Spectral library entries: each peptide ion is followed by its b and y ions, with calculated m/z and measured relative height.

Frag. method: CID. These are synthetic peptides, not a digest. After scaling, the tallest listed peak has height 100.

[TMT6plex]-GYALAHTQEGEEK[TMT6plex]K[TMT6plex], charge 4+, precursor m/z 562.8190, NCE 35
367.270   9 y2++;
376.276   10 y1;
421.740   19 b6++;
431.792   10 y3++;
435.919   1 y7+++;
450.255   11 b2;
469.601   5 y8+++;
472.264   21 b7++;
496.313   4 y4++;
515.288   28 y9+++;
521.292   11 b3;
524.824   56 y5++;
536.293   10 b8++;
538.967   6 y10+++;
576.661   2 y11+++;
589.345   52 y6++;
600.814   14 b9++;
625.000   9 b13+++;
629.325   2 b10++;
634.376   24 b4;
653.374   48 y7++;
654.695   8 y13+++;
693.846   5 b11++;
703.898   100 y8++;
705.413   80 b5;
733.534   1 y2;
758.367   3 b12++;
772.428   9 y9++;
807.946   2 y10++;
842.472   5 b6

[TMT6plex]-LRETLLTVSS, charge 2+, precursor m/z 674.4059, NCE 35
193.082   1 y2;
343.254   3 b1;
421.768   6 b5++;
478.311   21 b6++;
499.355   3 b2;
506.282   20 y5;
528.834   85 b7++;
578.369   97 b8++;
621.885   100 b9++;
628.398   5 b3;
729.446   2 b4;
842.530   7 b5;
955.614   19 b6;
1005.557   2 y9;
1056.661   19 b7;
1155.730   9 b8

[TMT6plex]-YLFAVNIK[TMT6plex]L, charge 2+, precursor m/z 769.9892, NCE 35
393.234   43 b1;
408.281   1 y5++;
489.360   28 y2;
506.318   45 b2;
573.876   1 y8++;
602.444   13 y3;
653.386   43 b3;
704.442   100 b8++;
716.487   45 y4;
724.423   47 b4;
815.555   34 y5;
823.492   29 b5;
886.592   42 y6;
937.534   21 b6;
1033.661   59 y7;
1050.619   22 b7;
1146.745   39 y8

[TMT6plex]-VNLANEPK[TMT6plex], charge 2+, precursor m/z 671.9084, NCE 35
329.239   16 b1;
358.711   1 y4++;
376.276   12 y1;
443.282   20 b2;
473.328   100 y2;
556.366   24 b3;
602.371   7 y3;
627.403   28 b4;
716.414   18 y4;
741.446   19 b5;
787.451   29 y5;
870.488   72 b6;
900.535   10 y6;
967.541   2 b7;
1014.578   32 y7

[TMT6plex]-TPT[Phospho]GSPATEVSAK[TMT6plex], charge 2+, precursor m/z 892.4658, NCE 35
331.218   25 b1;
376.276   32 y1;
428.271   3 b2;
447.313   6 y2;
516.300   3 y8++;
534.345   14 y3;
559.816   5 y9++;
588.327   5 y10++;
609.285   10 b3;
633.413   18 y4;
666.306   4 b4;
678.834   19 y11++;
727.360   10 y12++;
753.338   26 b5;
762.456   9 y5;
850.391   12 b6;
863.504   17 y6;
921.428   5 b7;
934.541   7 y7;
1022.476   2 b8;
1031.593   86 y8;
1118.625   7 y9;
1151.518   3 b9;
1175.647   100 y10;
1250.587   4 b10;
1337.619   5 b11;
1356.661   17 y11;
1408.656   13 b12;
1453.714   12 y12

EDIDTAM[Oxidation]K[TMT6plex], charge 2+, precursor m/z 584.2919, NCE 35
245.077   9 b2;
348.202   10 y4++;
358.161   9 b3;
376.276   70 y1;
405.715   19 y5++;
462.257   24 y6++;
473.188   8 b4;
519.771   11 y7++;
523.311   100 y2;
574.235   34 b5;
594.348   49 y3;
645.273   23 b6;
695.396   27 y4;
792.308   16 b7;
810.423   35 y5;
923.507   3 y6